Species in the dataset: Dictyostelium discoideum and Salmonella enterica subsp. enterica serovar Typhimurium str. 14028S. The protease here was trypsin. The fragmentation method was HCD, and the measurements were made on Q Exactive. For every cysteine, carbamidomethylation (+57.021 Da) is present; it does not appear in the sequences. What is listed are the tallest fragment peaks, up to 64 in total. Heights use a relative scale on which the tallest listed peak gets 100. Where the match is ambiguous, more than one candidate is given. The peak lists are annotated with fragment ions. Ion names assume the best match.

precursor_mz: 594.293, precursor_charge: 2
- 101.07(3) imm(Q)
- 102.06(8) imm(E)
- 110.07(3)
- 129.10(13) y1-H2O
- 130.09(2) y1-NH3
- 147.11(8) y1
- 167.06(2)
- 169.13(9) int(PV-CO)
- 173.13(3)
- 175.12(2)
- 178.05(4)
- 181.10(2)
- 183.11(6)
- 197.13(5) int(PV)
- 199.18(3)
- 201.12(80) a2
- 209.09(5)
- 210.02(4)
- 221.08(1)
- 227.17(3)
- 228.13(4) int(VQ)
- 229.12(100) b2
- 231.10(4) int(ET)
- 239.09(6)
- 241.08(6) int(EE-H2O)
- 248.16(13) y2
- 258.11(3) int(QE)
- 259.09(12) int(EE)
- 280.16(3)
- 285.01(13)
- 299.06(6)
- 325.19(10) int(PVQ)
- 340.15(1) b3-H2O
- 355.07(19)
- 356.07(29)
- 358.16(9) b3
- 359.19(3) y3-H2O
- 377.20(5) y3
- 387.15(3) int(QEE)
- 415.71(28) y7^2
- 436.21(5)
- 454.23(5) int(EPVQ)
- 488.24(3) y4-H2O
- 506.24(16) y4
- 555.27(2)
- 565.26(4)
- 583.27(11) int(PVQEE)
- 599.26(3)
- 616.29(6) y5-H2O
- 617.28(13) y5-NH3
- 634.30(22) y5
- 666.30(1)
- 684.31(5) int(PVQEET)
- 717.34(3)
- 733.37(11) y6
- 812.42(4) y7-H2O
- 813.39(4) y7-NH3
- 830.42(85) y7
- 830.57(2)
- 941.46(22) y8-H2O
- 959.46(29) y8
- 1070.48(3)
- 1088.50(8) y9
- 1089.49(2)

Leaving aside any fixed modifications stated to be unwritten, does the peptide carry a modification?
No.

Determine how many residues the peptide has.
Residue count: 10.

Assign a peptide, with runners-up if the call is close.
VEEPVQEETK
Chance of being right: 99%

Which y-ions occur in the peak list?
y1, y2, y3, y4, y5, y6, y7, y8 and y9.

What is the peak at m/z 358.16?
m/z 358.16 is identified as b3, representing the first 3 residues (VEE), charge 1+.

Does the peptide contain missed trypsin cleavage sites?
No missed sites.